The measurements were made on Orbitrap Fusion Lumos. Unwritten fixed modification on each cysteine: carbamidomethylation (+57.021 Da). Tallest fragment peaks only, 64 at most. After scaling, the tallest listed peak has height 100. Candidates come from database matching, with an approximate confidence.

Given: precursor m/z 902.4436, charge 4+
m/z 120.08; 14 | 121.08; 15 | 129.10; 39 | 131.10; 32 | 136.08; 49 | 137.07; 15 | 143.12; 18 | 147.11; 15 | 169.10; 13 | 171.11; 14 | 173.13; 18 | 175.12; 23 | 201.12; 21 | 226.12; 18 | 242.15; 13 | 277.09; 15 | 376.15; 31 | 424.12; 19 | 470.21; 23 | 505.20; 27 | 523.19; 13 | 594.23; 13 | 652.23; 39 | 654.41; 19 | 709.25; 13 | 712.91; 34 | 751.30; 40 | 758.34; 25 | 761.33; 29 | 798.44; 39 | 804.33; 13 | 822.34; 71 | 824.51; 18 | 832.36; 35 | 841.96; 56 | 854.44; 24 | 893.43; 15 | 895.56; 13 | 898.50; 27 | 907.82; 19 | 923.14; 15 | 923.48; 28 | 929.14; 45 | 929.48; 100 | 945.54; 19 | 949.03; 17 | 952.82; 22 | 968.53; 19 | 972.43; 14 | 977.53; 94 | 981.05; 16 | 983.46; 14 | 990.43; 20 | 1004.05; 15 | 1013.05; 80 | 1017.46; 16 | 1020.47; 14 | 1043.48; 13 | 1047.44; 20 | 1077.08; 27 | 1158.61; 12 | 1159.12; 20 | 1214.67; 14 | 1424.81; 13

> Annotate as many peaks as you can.
imm(Y) = 136.08 | internal VA-CO = 143.12 | internal AP = 169.10 | internal VA = 171.11 | y1 = 175.12 | a2 = 201.12 | internal PAG = 226.12 | internal AGI = 242.15 | internal M(+15.99)E = 277.09 | b3 = 376.15 | internal M(+15.99)EM(+15.99) = 424.12 | internal PAGPM(+15.99) = 470.21 | b4 = 505.20 | internal M(+15.99)EM(+15.99)V = 523.19 | b5 = 652.23 | y5 = 654.41 | y13++ = 712.91 | b6 = 751.30 | b7-CH4SO = 758.34 | y15++ = 798.44 | b7-H2O = 804.33 | b7 = 822.34 | y7 = 824.51 | y16++ = 841.96 | y8 = 895.56 | y17++ = 898.50 | y27+++ = 929.14 | y27+++ M+1 = 929.48 | y19-CH4SO++ = 945.54 | y18++ = 949.03 | y28+++ = 952.82 | y19-H2O++ = 968.53 | y19++ = 977.53 | y20-CH4SO++ = 981.05 | b10-CH4SO = 983.46 | b9 = 990.43 | y20-H2O++ = 1004.05 | y20++ = 1013.05 | y21++ = 1077.08 | y22++ = 1158.61 | y22++ M+1 = 1159.12 | y11 = 1214.67 | y13 = 1424.81

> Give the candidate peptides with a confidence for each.
DIM(+15.99)EM(+15.99)VAPAGPM(+15.99)YQAGTLSGNPLAM(+15.99)TAGIHTLKR
Confidence in the match: confident
Runners-up: none

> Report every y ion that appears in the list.
y1, y5, y7, y8, y11, y13, y15, y16, y17, y18, y19, y20, y21, y22, y27 and y28.

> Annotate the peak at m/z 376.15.
The peak at m/z 376.15 is b3: the first 3 residues (DIM), charge 1+.

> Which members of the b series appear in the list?
b3, b4, b5, b6, b7 and b9.